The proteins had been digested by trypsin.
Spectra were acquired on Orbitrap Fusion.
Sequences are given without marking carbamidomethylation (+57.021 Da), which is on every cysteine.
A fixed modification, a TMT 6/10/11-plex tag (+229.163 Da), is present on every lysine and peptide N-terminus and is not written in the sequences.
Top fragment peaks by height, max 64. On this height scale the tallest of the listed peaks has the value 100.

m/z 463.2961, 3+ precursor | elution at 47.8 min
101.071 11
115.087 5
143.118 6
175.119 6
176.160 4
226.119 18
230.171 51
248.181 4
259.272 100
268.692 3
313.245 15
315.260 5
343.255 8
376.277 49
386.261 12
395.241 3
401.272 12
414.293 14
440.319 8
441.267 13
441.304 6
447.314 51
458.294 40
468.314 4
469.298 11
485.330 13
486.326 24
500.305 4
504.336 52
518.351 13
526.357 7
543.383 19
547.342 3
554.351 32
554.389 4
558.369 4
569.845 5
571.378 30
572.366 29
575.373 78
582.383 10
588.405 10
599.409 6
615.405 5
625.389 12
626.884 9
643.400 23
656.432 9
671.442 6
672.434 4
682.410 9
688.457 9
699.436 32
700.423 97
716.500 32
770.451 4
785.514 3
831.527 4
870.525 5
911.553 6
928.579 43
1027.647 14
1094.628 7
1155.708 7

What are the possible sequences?
LAASAGIGAAK
Posterior probability: 0.99
Alternatives: none

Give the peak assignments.
y1 at 376.277 | y2 at 447.314 | y3 at 518.351 | y4 at 575.373 | y5 at 688.457 | b1 at 343.255 | b2 at 414.293 | b3 at 485.330 | b4 at 572.366 | b5 at 643.400 | b6 at 700.423 | b8 at 870.525 | b4-H2O at 554.351 | b5-H2O at 625.389 | b6-H2O at 682.410 | a1 at 315.260 | a5 at 615.405 | tag ion at 230.171

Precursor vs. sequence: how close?
The theoretical m/z is 463.2940, which gives an error of +4.6 ppm.

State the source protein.
Sporulation-control protein spo0M (spo0M, P71088), residues 7 to 17.

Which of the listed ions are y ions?
y1, y2, y3, y4 and y5.

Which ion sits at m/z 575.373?
m/z 575.373 is y4: the last 4 residues (GAAK), charge 1+.